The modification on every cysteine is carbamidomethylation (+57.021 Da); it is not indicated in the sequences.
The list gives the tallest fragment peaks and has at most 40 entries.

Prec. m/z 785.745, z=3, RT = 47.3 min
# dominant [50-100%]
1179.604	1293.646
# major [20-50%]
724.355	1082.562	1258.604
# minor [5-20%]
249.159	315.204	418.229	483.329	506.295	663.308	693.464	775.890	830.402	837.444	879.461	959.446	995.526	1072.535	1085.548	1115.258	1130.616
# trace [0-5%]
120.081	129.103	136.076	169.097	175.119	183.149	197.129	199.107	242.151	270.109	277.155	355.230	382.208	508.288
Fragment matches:
315.204: y3
830.402: y9
959.446: y10
1072.535: y11
1258.604: y13
483.329: b5
693.464: b7
129.103: y1-H2O
242.151: int. GIA
Candidate: KLGIAPIVM(ox)SAGELESGNAGEPAK
Assignment confidence: probable, 90%
Elemental formula: C101H171N27O35S
Calculated monoisotopic mass: 2354.2152 Da
Matched intensity: 23%
Backbone bonds with an ion: 7 of 23
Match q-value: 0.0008
Observed mass: 2354.213 Da
Order not shown by the fragments: K1-A5, P6-I7, V8-A11, G12-E13, S16-E21, P22-K24
Likely co-fragmented peptide: YLGGPSGTISESVFR [z=2] - y1 175.119, b2 277.155, y4 508.288, y7 837.444, y9 995.526, y11 1179.604, y13 1293.646

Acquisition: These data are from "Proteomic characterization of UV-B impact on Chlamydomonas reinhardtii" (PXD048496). Species: Chlamydomonas reinhardtii. Experimental condition: material: cells, membrane-enriched pellet; treatment: UV-B; time: 16 h; medium: High Salt Medium. Peptides were produced with trypsin as the protease. The instrument in this experiment was Q Exactive HF.